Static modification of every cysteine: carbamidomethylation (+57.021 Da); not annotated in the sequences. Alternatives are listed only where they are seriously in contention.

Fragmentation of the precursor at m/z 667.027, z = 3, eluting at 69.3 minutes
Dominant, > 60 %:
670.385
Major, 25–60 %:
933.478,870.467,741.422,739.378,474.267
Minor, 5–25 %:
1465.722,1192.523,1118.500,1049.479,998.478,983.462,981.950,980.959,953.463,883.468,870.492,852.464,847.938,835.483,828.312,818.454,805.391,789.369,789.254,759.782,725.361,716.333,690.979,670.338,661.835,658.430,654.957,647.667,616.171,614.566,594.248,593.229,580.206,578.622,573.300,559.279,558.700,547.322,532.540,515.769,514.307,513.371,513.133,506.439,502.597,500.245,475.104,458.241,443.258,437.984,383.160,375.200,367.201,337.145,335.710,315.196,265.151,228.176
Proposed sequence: KVLAVFCDPVEAPVVAER
Confidence: very high, 99%
Not ruled out: none close
PTMs: only the fixed ones | Molecular formula: C90H147N23O26S | Calculated monoisotopic mass: 1998.0608 Da | Bond coverage: 9 of 17 | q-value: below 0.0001 | Order not fixed by the main ion series: K1-F6, P13-V14, A16-R18
Peak identities: 670.39 is y6, 741.42 is y7, 870.47 is y8, 933.48 is b8, 474.27 is y4, 818.45 is b7, 852.46 is y8-H2O, 658.43 is b6, 375.20 is y3, 515.77 is b9²⁺, 458.24 is b8-H2O²⁺

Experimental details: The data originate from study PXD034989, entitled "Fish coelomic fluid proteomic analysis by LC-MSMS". Proteins were subjected to digestion with trypsin. Spectra from timsTOF Pro.